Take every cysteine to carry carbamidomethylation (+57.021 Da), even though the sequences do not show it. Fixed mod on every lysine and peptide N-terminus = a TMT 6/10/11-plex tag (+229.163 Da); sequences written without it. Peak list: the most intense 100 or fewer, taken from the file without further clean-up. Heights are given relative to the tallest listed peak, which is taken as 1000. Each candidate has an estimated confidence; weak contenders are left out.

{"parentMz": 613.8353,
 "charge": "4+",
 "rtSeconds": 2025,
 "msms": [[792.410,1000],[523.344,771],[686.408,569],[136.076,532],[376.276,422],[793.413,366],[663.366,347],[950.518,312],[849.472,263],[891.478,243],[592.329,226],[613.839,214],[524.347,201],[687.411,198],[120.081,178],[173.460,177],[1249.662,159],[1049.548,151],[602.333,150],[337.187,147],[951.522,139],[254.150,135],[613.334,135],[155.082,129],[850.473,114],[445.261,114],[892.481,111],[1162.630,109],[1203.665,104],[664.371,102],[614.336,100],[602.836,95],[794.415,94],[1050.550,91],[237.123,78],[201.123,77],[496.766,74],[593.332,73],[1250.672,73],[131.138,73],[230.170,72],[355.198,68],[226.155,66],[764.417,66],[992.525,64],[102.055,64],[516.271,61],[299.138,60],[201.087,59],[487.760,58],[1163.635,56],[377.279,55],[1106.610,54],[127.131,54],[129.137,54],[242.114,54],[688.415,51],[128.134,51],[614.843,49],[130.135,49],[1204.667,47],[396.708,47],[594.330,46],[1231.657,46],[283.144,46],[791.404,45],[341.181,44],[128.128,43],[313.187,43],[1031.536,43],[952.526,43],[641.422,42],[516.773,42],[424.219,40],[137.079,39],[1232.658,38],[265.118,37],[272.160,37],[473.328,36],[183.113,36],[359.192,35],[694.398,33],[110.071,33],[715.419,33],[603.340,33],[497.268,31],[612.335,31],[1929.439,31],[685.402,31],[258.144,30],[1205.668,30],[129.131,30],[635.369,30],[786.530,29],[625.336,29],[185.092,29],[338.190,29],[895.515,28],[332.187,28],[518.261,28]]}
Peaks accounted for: 376.28 y1, 523.34 y2, 686.41 y3, 849.47 y4, 950.52 y5, 1106.61 y7, 1203.67 y8, 602.33 y8(2+), 445.26 b2, 592.33 b3, 663.37 b4, 792.41 b5, 891.48 b6, 992.53 b7, 1049.55 b8, 1162.63 b9, 1249.66 b10, 1031.54 b8-H2O, 1231.66 b10-H2O, 635.37 a4, 764.42 a5, 613.84 precursor(4+), 155.08 internal-PG, 183.11 internal-VT-H2O, 185.09 internal-SP, 201.09 internal-AE, 201.12 internal-VT, 237.12 internal-TY-CO, 242.11 internal-SPG, 254.15 internal-PGV, 258.14 internal-VTG, 265.12 internal-TY, 272.16 internal-TGL, 341.18 internal-SPGV, 355.20 internal-GLSP, 359.19 internal-TGLS, 518.26 internal-PGVTY, 102.06 imm. E, 120.08 imm. F, 136.08 imm. Y, 230.17 intact tag, 127.13 tag reporter, 128.13 tag reporter, 128.13 tag reporter, 129.13 tag reporter, 129.14 tag reporter, 130.14 tag reporter, 131.14 tag reporter, 137.08 imm. Y 13C, 377.28 y1 13C, 524.35 y2 13C, 593.33 b3 13C, 594.33 b3 13C2, 602.84 y8(2+) 13C, 603.34 y8(2+) 13C2, 664.37 b4 13C, 687.41 y3 13C, 688.42 y3 13C2, 793.41 b5 13C, 794.42 b5 13C2, 850.47 y4 13C, 892.48 b6 13C, 951.52 y5 13C, 952.53 y5 13C2, 1050.55 b8 13C, 1163.64 b9 13C, 1204.67 y8 13C, 1205.67 y8 13C2, 1232.66 b10-H2O 13C, 1250.67 b10 13C
Candidates:
1. NTFAEVTGLSPGVTYYFK (99%)
Monoisotopic mass: 2451.3092 Da
Intensity explained: 85%
Bonds covered: 15 of 17
Precursor neutral mass: 2451.312 Da
Stretches of unproven order: N1-T2, G12-V13

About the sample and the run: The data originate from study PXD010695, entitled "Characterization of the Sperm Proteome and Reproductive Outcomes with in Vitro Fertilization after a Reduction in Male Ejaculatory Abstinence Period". Sample from Homo sapiens. The sample: material: sperm from semen; clinical group: normal. The enzyme used for digestion was trypsin. Precursors were fragmented using HCD; instrument: Orbitrap Fusion.